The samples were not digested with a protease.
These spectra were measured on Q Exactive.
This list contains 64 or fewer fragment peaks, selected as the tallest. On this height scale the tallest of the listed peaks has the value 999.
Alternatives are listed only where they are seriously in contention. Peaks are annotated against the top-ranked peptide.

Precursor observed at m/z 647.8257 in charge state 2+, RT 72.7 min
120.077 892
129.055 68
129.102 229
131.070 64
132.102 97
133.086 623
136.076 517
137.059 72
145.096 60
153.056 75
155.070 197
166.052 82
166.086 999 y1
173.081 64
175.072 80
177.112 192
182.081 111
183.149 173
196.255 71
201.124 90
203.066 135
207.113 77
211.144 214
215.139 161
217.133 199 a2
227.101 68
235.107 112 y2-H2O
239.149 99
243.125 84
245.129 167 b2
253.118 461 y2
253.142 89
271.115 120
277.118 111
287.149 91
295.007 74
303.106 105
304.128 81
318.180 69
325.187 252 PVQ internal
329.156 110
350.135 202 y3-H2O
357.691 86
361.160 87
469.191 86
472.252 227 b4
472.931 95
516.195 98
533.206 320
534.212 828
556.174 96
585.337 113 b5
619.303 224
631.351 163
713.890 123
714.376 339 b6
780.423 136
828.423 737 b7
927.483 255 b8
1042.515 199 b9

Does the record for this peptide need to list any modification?
Modifications to report: none.

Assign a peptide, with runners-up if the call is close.
FPVQLENVDSF
How sure: 99%

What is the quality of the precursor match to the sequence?
Compared with the calculated m/z (647.8193), the error amounts to +9.8 ppm.

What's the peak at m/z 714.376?
m/z 714.376, ion b6, the first 6 residues (FPVQLE), charge 1+.